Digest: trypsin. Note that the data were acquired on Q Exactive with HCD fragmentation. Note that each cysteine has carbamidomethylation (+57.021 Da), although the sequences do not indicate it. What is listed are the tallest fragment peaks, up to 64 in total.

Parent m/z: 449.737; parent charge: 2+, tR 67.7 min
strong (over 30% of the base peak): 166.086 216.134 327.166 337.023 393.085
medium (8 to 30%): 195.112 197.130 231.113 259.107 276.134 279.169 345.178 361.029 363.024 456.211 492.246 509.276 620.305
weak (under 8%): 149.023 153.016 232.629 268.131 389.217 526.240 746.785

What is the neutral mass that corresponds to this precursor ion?
It is 897.459 Da, since (m/z − 1.00728) × 2 gives that value.

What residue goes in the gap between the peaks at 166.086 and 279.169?
Between the peaks lies a gap of 113.083, matching leucine or isoleucine (L/I), for which the residue mass is 113.084.

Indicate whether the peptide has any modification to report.
No, there is none to report.

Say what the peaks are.
166.086 = y1 +F, 279.169 = y2 +L, 216.134 = b2 +SK, 345.178 = b3 +E, 492.246 = b4 +F, 620.305 = b5 +Q, 389.217 = y3-H2O, 327.166 = b3-H2O

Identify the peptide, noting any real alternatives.
1. SKEFQLF [very high, 99%]

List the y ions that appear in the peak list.
y1 and y2.